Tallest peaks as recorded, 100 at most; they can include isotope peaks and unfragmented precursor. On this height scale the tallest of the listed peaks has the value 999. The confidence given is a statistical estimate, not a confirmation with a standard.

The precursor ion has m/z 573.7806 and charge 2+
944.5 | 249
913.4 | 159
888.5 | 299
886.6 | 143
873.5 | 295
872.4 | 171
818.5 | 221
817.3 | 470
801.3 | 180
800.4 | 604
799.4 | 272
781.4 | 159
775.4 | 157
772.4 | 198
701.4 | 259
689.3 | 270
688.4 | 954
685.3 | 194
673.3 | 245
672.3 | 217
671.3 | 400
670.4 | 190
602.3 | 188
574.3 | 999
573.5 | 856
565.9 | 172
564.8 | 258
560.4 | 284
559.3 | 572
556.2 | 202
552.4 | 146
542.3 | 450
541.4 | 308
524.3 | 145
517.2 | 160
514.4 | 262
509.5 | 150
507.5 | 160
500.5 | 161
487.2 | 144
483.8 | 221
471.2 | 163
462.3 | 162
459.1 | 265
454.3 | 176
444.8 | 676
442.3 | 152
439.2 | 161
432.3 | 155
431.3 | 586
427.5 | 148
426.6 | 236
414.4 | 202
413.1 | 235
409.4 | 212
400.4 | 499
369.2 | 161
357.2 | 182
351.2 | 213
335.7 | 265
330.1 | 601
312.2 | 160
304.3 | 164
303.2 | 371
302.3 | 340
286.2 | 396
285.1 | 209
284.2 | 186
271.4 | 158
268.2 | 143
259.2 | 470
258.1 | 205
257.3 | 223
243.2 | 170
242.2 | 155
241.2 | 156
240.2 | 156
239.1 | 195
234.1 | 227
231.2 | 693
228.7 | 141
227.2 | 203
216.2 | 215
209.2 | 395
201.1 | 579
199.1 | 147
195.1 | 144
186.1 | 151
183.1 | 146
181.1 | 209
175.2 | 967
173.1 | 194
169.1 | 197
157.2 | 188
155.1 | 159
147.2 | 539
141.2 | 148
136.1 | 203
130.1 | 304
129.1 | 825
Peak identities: 175.2 y1, 688.4 y5, 231.2 a2, 444.8 y7++, 330.1 b3, 431.3 y3, 559.3 y4, 817.3 y6, 259.2 b2, 303.2 y2, 302.3 a3, 888.5 y7, 560.4 y4 iso1, 799.4 y6-H2O, 689.3 y5 iso1, 459.1 b4, 564.8 parent-H2O++, 818.5 y6 iso1, 409.4 y6++, 670.4 y5-H2O, 157.2 y1-H2O, 432.3 y3 iso1
Best match: (-17.03)-QFAEEQQKR, confident, 99%
Calculated mass: 1145.5465 Da
Neutral mass: 1145.547 Da

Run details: Sample: Mus musculus. The sample: material: spinal cord lysate; extract: SDS-PAGE gel slice, in-gel trypsin digest. Data were collected on Orbitrap Fusion Lumos. Expect fragment mass errors of up to 0.5 m/z.